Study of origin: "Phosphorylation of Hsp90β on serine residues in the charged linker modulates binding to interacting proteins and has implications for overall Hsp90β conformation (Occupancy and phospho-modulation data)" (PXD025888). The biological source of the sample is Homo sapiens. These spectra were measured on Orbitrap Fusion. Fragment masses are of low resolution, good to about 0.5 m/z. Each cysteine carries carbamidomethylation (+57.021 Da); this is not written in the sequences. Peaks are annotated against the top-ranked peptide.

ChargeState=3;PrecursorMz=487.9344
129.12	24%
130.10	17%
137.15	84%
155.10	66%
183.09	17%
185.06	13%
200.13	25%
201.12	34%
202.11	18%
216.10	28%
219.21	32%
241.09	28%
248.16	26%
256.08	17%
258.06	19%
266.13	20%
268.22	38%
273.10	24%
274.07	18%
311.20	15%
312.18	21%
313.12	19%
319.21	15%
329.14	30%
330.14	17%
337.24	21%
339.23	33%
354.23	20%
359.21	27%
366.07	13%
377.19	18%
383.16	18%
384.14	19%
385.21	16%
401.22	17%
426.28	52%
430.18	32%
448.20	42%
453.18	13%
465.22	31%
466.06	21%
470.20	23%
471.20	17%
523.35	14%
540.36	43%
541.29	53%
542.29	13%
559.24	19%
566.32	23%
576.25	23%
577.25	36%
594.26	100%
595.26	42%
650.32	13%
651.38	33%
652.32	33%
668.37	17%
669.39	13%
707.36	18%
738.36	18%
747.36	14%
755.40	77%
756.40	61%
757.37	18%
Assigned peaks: 155.10 -> y1, 248.16 -> b2-18, 266.13 -> b2, 268.22 -> y2, 319.21 -> b3-18, 337.24 -> b3, 339.23 -> y3, 354.23 -> b6^2+, 426.28 -> y4, 448.20 -> b4-17, 465.22 -> b4, 540.36 -> y5, 566.32 -> a5, 576.25 -> b5-18, 577.25 -> b5-17, 594.26 -> b5, 595.26 -> b5 iso1, 668.37 -> y6, 707.36 -> b6, 755.40 -> y7
Assignment: K[Label:13C(6)15N(2)]EAQELSQNSAIK[Label:13C(6)15N(2)] - near certain, 99%
PTMs: a heavy SILAC label on K1 and a heavy SILAC label on K13 | Share of listed intensity explained: 42% | Backbone bonds with an ion: 11 of 12 | Protein's organism: Homo sapiens | Precursor neutral mass: 1460.781 Da | Residues the ladder does not order: K1-E2